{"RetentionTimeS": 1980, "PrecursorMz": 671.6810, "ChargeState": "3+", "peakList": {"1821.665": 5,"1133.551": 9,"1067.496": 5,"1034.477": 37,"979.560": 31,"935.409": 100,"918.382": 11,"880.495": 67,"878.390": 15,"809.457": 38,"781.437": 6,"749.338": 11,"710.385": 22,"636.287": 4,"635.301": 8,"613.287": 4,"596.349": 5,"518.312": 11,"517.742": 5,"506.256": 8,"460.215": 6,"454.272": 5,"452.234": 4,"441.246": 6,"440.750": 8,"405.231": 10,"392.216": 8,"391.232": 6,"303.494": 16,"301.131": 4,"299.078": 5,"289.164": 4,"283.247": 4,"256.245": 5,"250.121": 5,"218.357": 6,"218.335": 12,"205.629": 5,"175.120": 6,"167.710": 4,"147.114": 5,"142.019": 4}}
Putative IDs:
- KPEVAAGGVAVVGENENSGTK	0.99
Modifications: none
Chemical formula: C84H141N25O32
Theoretical neutral mass: 2012.0174 Da
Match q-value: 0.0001
Peak labels: 935.409 [y9] | 880.495 [b10] | 809.457 [b9] | 1034.477 [y10] | 979.560 [b11] | 710.385 [b8] | 878.390 [y8] | 749.338 [y7] | 918.382 [y9-NH3] | 405.231 [b9^2+] | 1133.551 [y11] | 440.750 [b10^2+] | 392.216 [y4] | 635.301 [y6] | 506.256 [y5] | 596.349 [b6] | 147.114 [y1] | 517.742 [y10^2+] | 454.272 [b4]

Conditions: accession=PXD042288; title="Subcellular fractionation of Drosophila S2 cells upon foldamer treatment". Species of origin: Drosophila melanogaster. Cells were separated with a subcellular protein fractionation kit with an adapted MNase step, then digested by iST with SP3. Peptides were run on nanoLC C18 with a 50-min gradient and DDA on a Q Exactive HF or Orbitrap Exploris 480. Sample conditions: material: cultured cells; medium: Schneider's Drosophila medium; time: 48 h. For digestion, trypsin was used. The instrument in this experiment was Q Exactive HF; ions were fragmented by HCD.